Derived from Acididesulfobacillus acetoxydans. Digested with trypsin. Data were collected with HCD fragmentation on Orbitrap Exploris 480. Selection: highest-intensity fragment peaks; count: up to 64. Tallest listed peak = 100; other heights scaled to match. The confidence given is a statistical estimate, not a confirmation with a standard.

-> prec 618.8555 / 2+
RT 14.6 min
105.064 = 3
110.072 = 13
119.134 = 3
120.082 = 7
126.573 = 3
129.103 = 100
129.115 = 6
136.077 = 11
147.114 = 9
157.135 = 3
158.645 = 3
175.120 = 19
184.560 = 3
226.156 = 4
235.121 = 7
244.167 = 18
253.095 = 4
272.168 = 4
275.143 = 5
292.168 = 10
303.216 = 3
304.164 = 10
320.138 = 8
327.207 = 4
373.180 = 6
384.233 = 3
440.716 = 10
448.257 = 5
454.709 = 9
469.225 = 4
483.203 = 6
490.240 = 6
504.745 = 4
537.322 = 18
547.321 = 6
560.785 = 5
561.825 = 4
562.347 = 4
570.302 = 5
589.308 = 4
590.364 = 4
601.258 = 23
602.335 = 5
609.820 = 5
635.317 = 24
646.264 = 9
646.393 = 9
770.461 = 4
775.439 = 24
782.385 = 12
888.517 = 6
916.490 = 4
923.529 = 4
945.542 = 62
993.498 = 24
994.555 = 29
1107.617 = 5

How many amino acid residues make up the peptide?
The peptide has 11 residues.

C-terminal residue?
Arginine, symbol R.

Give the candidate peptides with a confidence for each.
  YKGIEVVTATR	secure

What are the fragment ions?
y9	945.542
y7	775.439
y1	175.120
y10 2+	537.322
imm Y	136.077
b2	292.168
y6	646.393
y8	888.517
y5	547.321
imm R	129.115
y4	448.257
b2-NH3	275.143

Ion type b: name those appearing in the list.
b2.

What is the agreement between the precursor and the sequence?
m/z (calc) = 618.8510; error = +7.3 ppm.

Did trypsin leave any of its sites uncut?
The missed-cleavage count is 1, with no cut after K2.

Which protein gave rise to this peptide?
Coenzyme A disulfide reductase (DEACI_2851, A0A8S0W420), residues 75 to 85.